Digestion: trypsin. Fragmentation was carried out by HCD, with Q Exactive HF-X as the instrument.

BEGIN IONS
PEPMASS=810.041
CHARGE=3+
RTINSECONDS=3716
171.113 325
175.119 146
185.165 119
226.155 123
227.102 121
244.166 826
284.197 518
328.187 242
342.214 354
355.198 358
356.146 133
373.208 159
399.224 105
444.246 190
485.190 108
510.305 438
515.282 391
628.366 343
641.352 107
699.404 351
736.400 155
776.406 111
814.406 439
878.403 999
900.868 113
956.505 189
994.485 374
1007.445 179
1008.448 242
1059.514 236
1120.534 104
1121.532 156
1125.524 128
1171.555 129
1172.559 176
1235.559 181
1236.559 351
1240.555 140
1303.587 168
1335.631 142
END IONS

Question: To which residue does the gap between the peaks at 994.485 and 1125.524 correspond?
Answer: The difference is 131.039, which corresponds to methionine (M), residue mass 131.040.

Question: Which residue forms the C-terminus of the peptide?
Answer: Lysine, i.e. K.

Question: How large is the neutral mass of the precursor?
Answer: A neutral mass of 2427.101 Da follows from (m/z − 1.00728) × 3.

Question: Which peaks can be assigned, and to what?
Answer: 244.17 [y2] | 373.21 [y3] | 444.25 [y4] | 515.28 [y5] | 628.37 [y6] | 699.40 [y7] | 956.51 [y9] | 1059.51 [y10] | 1303.59 [y12] | 342.21 [b4] | 510.31 [b6] | 736.40 [b8] | 994.49 [b10] | 1125.52 [b11] | 1240.56 [b12] | 900.87 [b17^2+] | 226.16 [y2-H2O] | 355.20 [y3-H2O] | 227.10 [internal PE] | 356.15 [internal PEE] | 485.19 [internal PEEE]

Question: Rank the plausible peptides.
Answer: KAAAPAPEEEMDECEQALAAEPK
Confidence: high, 99%
Probable second peptide in the scan: AVLVDLEPGTM(ox)DSVR/2 at m/z 809.41, with 171.11 [b2] | 175.12 [y1] | 284.20 [b3] | 878.40 [y8] | 1007.45 [y9] | 1120.53 [y10] | 1235.56 [y11]